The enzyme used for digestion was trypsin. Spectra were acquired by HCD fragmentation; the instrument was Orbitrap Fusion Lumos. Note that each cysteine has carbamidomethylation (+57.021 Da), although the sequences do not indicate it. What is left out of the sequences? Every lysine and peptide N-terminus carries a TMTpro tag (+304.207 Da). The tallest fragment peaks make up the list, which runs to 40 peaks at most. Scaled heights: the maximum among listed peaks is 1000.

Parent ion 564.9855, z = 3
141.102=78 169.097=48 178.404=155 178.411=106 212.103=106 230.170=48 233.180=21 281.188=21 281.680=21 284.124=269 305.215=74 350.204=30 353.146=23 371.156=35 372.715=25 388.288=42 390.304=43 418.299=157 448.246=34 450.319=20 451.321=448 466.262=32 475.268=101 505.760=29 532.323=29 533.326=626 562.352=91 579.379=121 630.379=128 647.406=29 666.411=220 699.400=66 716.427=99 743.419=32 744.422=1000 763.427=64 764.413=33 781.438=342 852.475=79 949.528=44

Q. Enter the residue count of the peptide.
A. It contains 10 residues.

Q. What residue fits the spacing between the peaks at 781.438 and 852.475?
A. A difference of 71.037 is observed; it matches alanine (A), residue mass 71.037.

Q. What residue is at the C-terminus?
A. Lysine, symbol K.

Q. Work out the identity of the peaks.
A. 451.321 (y1); 579.379 (y2); 666.411 (y3); 781.438 (y4); 852.475 (y5); 949.528 (y6); 475.268 (y6 2+); 418.299 (b1); 533.326 (b2); 630.379 (b3); 744.422 (b4); 562.352 (y2-NH3); 281.680 (y2-NH3 2+); 763.427 (y4-H2O); 764.413 (y4-NH3); 466.262 (y6-H2O 2+); 390.304 (a1); 716.427 (a4); 141.102 (internal-PA-CO); 169.097 (internal-PA); 212.103 (internal-PN); 284.124 (internal-PAD); 371.156 (internal-PADS); 305.215 (whole tag)

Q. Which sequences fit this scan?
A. IDPNPADSQK
Confidence: 99%
Competing matches: nothing close